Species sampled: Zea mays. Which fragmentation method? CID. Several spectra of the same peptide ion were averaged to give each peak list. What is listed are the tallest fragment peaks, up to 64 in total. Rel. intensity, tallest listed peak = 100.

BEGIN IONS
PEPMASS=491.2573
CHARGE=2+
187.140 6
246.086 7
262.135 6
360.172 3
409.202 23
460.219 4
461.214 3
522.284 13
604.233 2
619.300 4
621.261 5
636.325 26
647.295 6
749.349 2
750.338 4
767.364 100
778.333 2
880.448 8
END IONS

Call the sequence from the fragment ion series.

Charge 2+ and m/z 491.2573 put the neutral mass of the precursor at 980.500 Da.

From a start of water plus a proton (19.018), the y ions read from the C-terminal end:
y2 262.135: +243.117 = possibly D + K, or G + W, or R + S (order not shown)
y3 409.202: +147.067 = F
y4 522.284: +113.082 = L/I
y5 636.325: +114.041 = N
y6 767.364: +131.039 = M
y7 880.448: +113.084 = L/I
Taking the last y ion from MH+ leaves 101.06 = T

The steps fix TLMNLF<gap 243.117>, where a mass stands for residues that they leave open. Leu and Ile weigh the same, so both are written L.

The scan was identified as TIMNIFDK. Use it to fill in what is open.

DK weighs 243.122, for the gap of 243.117.
The peptide's calculated mass is 980.500 Da.

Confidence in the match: very strong, 99%
Fragment matches: y2 (262.135), y3 (409.202), y4 (522.284), y5 (636.325), y6 (767.364), y7 (880.448), b4 (460.219), y5-17 (619.300), y6-18 (749.349), y6-17 (750.338), a2 (187.140), int(MN) (246.086), b4 iso1 (461.214)